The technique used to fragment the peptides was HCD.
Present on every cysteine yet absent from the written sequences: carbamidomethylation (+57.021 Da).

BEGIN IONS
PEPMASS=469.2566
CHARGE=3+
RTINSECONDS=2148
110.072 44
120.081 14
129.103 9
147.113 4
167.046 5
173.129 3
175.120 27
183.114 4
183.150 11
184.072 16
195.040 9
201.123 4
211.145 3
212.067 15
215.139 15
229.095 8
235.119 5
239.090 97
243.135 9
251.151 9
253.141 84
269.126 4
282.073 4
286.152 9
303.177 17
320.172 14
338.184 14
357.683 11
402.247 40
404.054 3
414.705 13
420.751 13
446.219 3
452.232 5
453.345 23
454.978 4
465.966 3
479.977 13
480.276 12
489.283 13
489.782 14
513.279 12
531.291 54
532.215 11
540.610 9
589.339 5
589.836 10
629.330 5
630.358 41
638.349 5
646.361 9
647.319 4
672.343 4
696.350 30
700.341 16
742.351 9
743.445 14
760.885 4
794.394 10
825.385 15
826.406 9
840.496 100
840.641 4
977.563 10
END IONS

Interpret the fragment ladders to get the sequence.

Taking the precursor at m/z 469.2566 with its charge of 3+, we get a neutral mass of 1404.748 Da.

y series | from C-terminus | start H2O + H+ (19.018):
y1 175.120: +156.102 = R
y2 303.177: +128.057 = Q
y3 402.247: +99.070 = V
y4 531.291: +129.044 = E
y5 630.358: +99.067 = V
y6 743.445: +113.087 = L/I
y7 840.496: +97.051 = P
y8 977.563: +137.067 = H
The gap from the last y ion to the whole peptide (MH+) is 428.19, which corresponds to a gap, not read here

Putting the steps together: {428.19}HPLVEVQR. This is not a full sequence. L stands for leucine or isoleucine, which have the same mass.

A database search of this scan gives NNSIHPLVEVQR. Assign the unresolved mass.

NNSI accounts for the 428.19 gap (calc. 428.202).
The whole peptide comes to 1404.747 Da, against 1404.748 measured.

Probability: 99%
Assignments: 110.07 Imm-H; 173.13 int. SI-CO; 175.12 y1; 183.11 int. SI-H2O; 183.15 int. PL-CO; 201.12 int. SI; 211.15 int. PL; 212.07 b2-NH3; 229.10 b2; 235.12 int. HP; 251.15 int. IH; 286.15 y2-NH3; 303.18 y2; 320.17 int. SIH-H2O; 338.18 int. SIH; 402.25 y3; 420.75 y7²⁺; 480.28 y8-H2O²⁺; 489.28 y8²⁺; 489.78 y8²⁺ M+1; 513.28 y4-H2O; 531.29 y4; 589.34 y10²⁺; 630.36 y5; 646.36 y11²⁺; 743.45 y6; 840.50 y7; 977.56 y8